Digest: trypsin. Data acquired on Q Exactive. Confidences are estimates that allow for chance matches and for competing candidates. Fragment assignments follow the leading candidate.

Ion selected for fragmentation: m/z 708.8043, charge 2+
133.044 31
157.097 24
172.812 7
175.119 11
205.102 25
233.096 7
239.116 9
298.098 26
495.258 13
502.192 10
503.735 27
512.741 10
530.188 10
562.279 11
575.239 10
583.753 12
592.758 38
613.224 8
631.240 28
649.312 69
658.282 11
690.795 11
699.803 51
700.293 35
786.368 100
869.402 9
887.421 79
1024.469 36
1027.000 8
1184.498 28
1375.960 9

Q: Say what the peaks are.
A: y1 at 175.119; y4 at 562.279; y5 at 649.312; y6 at 786.368; y7 at 887.421; y8 at 1024.469; y8(2+) at 512.741; y9 at 1184.498; y9(2+) at 592.758; y10(2+) at 658.282; b2 at 233.096; b4 at 530.188; b5 at 631.240; y7-18 at 869.402; y8-18(2+) at 503.735; y9-18(2+) at 583.753; b5-18 at 613.224; a2 at 205.102; a4 at 502.192; precursor-18(2+) at 699.803; precursor-17(2+) at 700.293; HT internal at 239.116; C(+57.02)H internal at 298.098; imm. C(cam) at 133.044

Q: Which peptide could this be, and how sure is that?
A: TMC(+57.02)HTHSC(+57.02)NLR [99%]